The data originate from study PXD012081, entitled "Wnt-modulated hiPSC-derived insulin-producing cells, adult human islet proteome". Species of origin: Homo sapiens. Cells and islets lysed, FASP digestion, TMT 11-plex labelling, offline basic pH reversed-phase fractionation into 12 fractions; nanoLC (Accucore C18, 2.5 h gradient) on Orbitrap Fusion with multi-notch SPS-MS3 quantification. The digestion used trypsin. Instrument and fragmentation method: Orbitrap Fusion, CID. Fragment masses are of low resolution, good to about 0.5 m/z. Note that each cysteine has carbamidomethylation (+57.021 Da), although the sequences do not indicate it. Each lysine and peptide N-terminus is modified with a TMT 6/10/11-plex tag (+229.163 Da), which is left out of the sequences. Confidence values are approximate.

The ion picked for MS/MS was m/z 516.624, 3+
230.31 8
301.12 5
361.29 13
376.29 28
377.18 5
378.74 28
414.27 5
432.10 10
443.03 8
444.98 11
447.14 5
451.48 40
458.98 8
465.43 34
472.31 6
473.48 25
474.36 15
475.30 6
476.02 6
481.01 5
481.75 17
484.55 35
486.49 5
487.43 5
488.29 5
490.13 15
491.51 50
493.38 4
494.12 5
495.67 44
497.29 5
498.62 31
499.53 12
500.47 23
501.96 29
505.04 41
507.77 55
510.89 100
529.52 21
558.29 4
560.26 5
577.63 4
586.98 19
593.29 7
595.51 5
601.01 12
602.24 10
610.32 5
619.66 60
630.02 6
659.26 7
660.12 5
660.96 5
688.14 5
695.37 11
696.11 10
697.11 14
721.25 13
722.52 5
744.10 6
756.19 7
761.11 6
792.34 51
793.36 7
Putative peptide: VTYQAHQDK
Match confidence: very strong
Alternatives: none in contention
Share of listed intensity explained: 42% | Backbone bonds with an ion: 7 of 8 | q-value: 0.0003 | From protein: Microsomal triglyceride transfer protein large subunit (MTTP, P55157) | Position in protein: 176-184 | Species: Homo sapiens | Precursor neutral mass: 1546.850 Da | Order taken from the database: T2-Y3
Annotated peaks: 361.29 -> b4^2+, 376.29 -> y1, 377.18 -> y1 isotope, 378.74 -> y4^2+, 414.27 -> y5^2+, 465.43 -> b6^2+, 491.51 -> y2, 510.89 -> p-H2O^3+, 529.52 -> b7^2+, 586.98 -> b8^2+, 593.29 -> b3, 610.32 -> y8^2+, 619.66 -> y3, 721.25 -> b4, 792.34 -> b5, 793.36 -> b5 isotope